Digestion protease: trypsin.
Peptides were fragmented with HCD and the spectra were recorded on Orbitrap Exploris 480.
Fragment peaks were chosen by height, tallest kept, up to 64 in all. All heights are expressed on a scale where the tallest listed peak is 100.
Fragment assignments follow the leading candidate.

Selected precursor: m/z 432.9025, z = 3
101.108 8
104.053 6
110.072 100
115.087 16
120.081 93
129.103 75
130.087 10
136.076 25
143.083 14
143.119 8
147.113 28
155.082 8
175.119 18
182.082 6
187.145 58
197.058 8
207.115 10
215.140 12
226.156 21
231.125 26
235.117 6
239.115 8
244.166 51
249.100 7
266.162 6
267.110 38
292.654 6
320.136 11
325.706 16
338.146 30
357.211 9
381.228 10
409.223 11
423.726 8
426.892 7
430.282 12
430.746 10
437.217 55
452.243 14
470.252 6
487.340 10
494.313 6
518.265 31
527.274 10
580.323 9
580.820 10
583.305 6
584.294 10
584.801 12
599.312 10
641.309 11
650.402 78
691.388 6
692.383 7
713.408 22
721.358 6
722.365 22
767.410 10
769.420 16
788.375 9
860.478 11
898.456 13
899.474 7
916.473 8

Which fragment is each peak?
147.113 is y1, 244.166 is y2, 381.228 is y3, 713.408 is y6, 357.211 is y6 2+, 860.478 is y7, 430.746 is y7 2+, 580.323 is y10 2+, 267.110 is b2, 338.146 is b3, 437.217 is b4, 584.294 is b5, 641.309 is b6, 788.375 is b7, 916.473 is b8, 527.274 is b9 2+, 129.103 is y1-H2O, 130.087 is y1-NH3, 226.156 is y2-H2O, 249.100 is b2-H2O, 320.136 is b3-H2O, 898.456 is b8-H2O, 518.265 is b9-H2O 2+, 239.115 is a2, 409.223 is a4, 426.892 is prec-H2O 3+, 266.162 is internal KH, 470.252 is internal GFKH, 101.108 is immonium K, 110.072 is immonium H, 120.081 is immonium F, 580.820 is y10 2+ M+1

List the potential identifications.
HEAVFGFKHPK (prob. 99%)

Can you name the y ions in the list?
y1, y2, y3, y6, y7 and y10.